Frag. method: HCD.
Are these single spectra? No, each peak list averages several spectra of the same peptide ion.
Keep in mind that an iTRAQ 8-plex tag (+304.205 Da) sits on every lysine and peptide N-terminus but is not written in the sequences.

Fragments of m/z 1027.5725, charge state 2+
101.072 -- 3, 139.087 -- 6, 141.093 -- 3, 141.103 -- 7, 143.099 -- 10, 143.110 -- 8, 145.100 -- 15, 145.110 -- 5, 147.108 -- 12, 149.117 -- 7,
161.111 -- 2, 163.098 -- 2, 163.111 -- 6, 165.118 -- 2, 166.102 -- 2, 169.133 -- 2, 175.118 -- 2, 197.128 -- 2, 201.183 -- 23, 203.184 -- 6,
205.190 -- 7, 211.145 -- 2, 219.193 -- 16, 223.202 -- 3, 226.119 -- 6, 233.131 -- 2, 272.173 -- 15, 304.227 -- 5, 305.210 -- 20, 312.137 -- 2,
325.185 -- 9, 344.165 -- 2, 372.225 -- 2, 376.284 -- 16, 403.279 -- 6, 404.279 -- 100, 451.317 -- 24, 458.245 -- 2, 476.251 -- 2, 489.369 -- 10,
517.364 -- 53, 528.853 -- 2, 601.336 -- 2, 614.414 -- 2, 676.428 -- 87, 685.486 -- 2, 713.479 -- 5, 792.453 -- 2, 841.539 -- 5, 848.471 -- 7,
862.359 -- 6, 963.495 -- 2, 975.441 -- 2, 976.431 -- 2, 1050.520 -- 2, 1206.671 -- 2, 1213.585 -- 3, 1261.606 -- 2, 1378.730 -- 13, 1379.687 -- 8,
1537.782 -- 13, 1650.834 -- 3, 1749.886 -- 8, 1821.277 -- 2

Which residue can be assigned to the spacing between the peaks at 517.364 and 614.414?
The distance between the peaks is 97.050, which fits the residue mass of proline (P), 97.053.

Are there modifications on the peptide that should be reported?
Modifications to report: none.

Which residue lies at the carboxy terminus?
K = lysine.

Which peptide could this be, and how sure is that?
{"VLPVQYSDGDPQK": "99%"}

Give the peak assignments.
y1 at 451.317, y3 at 676.428, y5 at 848.471, y6 at 963.495, y7 at 1050.520, y8 at 1213.585, y11 at 1537.782, y12 at 1650.834, b1 at 404.279, b2 at 517.364, b3 at 614.414, b4 at 713.479, b5 at 841.539, b8 at 1206.671, b10 at 1378.730, a1 at 376.284, a2 at 489.369, a4 at 685.486, internal PV-28 at 169.133, internal PV at 197.128, internal LP at 211.145, internal PQ at 226.119, internal PVQ at 325.185, Imm-Q at 101.072, whole tag at 305.210

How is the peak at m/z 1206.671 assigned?
What appears at m/z 1206.671 is b8, namely the first 8 residues (VLPVQYSD), charge 1+.

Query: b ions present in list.
b1, b2, b3, b4, b5, b8 and b10.

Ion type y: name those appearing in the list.
y1, y3, y5, y6, y7, y8, y11 and y12.